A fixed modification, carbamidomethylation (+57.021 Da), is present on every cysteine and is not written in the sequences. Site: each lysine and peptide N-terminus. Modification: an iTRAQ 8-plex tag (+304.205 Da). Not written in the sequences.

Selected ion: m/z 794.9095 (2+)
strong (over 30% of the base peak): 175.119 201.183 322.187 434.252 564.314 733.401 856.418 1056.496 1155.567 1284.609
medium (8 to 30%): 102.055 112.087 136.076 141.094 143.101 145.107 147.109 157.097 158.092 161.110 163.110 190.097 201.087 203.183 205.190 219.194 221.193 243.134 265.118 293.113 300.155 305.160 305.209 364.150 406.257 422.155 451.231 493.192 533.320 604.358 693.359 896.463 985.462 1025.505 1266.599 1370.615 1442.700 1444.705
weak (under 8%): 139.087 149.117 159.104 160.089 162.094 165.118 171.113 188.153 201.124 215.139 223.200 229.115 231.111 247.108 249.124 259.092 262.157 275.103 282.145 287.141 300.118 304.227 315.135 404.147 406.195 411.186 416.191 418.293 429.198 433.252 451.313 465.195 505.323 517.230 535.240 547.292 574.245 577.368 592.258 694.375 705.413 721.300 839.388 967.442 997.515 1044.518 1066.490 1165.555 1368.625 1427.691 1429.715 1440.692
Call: EVAEYEIEFR
Match confidence: 0.99
Modified residues: only the fixed ones; Calculated monoisotopic mass: 1587.8087 Da; Matched intensity: 62%; Bond coverage: 9 of 9; Protein: Cux N-terminal domain-containing protein (PTTT1_LOCUS44005, A0A8J9X8Q2); Order not fixed by the main ion series: none
Fragment assignments:
mz,ion
102.06,immonium E
112.09,immonium R-17
136.08,immonium Y
158.09,y1-17
171.11,internal VA
175.12,y1
201.09,internal AE
215.14,internal EI-28
243.13,internal EI
265.12,internal EY-28
275.10,internal EY-18
282.15,internal VAE-18
293.11,internal EY
300.16,internal VAE
305.16,y2-17
322.19,y2
364.15,internal AEY
404.15,internal EYE-18
406.20,internal YEI
406.26,a1
422.16,internal EYE
434.25,b1
451.23,y3
493.19,internal AEYE
505.32,a2
533.32,b2
535.24,internal EYEI
547.29,y4-17
564.31,y4
604.36,b3
693.36,y5
733.40,b4
839.39,y6-17
856.42,y6
896.46,b5
967.44,y7-18
985.46,y7
997.52,a6
1025.51,b6
1056.50,y8
1155.57,y9

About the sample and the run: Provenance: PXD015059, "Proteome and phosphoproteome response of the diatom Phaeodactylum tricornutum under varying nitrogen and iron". Sample source (organism): Phaeodactylum tricornutum. Peptides were generated by digestion with trypsin. Instrument: LTQ Orbitrap Velos.